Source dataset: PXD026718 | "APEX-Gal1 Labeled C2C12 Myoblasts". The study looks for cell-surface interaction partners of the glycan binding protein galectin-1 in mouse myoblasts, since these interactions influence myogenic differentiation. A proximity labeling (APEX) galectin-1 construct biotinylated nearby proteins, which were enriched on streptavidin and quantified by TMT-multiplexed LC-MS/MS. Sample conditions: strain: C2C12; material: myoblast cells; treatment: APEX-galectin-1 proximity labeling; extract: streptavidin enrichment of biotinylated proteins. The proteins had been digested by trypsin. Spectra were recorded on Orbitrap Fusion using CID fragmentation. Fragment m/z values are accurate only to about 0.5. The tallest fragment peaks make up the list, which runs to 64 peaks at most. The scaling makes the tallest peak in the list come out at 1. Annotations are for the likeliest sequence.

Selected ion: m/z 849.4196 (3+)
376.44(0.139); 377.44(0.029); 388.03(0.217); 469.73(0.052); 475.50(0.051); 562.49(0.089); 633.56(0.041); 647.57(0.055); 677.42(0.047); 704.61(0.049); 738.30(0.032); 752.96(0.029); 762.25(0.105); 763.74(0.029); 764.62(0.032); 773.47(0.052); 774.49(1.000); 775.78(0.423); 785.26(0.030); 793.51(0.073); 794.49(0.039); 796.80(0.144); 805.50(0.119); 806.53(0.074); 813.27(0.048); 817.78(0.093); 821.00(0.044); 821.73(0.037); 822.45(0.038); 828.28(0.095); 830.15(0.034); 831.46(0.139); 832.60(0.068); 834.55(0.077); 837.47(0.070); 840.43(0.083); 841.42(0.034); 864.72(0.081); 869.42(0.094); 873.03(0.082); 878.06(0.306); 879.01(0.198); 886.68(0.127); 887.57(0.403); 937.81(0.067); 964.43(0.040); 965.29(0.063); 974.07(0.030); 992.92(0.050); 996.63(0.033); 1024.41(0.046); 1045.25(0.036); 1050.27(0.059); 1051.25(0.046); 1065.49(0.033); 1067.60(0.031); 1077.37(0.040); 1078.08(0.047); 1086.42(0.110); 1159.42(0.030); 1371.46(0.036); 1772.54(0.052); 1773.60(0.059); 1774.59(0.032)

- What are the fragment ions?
  m/z 376.44: y(1)+ +K(tmt)
m/z 475.50: y(2)+ +V
m/z 562.49: y(3)+ +S
m/z 677.42: y(4)+ +D
m/z 774.49: y(5)+ +P
m/z 388.03: y(5)++
m/z 813.27: y(12)++
m/z 1045.25: y(16)++
m/z 704.61: b(12)++
m/z 762.25: b(13)++ +D
m/z 805.50: b(14)++ +S
m/z 1086.42: b(19)++
m/z 752.96: b(13)-H2O++
m/z 878.06: b(15)-H2O++
m/z 796.80: b(14)-H2O++ or b(14)-NH3++
m/z 377.44: y(1)+ iso1

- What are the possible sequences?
  ESQIDVLHQDELDSYPDSVK(tmt)
Assignment confidence: very high, 99%

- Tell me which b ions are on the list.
  b12, b13, b14 and b19.

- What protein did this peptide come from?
  Nectin-3 (Nectin3, Q9JLB9), residues 452 to 471.

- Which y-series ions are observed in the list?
  y1, y2, y3, y4, y5, y12 and y16.